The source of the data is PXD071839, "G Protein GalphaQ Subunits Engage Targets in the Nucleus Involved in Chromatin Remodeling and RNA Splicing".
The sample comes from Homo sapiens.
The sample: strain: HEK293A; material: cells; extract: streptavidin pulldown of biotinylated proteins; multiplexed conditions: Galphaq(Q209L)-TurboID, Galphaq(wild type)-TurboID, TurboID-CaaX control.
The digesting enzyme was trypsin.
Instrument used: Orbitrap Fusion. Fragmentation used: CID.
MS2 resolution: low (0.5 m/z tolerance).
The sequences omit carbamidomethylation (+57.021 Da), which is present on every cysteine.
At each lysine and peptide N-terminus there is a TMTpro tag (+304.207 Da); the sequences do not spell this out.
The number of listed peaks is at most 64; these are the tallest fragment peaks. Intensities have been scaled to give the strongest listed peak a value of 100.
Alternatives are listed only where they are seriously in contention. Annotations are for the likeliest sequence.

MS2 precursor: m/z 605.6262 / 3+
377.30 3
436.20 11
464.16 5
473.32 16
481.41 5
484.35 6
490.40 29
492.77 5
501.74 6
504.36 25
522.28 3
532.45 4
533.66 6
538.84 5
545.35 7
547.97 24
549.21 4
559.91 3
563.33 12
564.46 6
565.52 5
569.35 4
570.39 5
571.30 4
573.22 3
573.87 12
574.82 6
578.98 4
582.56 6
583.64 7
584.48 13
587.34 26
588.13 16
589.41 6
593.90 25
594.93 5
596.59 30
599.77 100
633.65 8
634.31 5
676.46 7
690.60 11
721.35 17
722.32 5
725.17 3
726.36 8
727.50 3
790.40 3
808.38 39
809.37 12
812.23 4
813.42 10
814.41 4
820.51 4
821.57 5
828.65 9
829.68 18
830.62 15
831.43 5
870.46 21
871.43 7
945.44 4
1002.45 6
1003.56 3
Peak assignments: 436.20 (y4); 721.35 (y7); 808.38 (y8); 945.44 (y9); 473.32 (y9^2); 1002.45 (y10); 501.74 (y10^2); 563.33 (b3); 726.36 (b4); 813.42 (b5); 870.46 (b6); 504.36 (b7^2); 547.97 (b8^2); 633.65 (b10^2); 690.60 (b11^2); 599.77 (parent-H2O^3); 564.46 (b3+i); 722.32 (y7+i); 727.50 (b4+i); 809.37 (y8+i); 814.41 (b5+i); 871.43 (b6+i); 1003.56 (y10+i)
ID: SGNYSGHSDGISSSR (0.99)
Formula: C67[13C]7H116N22[15N]2O29 | Organism: Homo sapiens | Precursor neutral mass: 1813.857 Da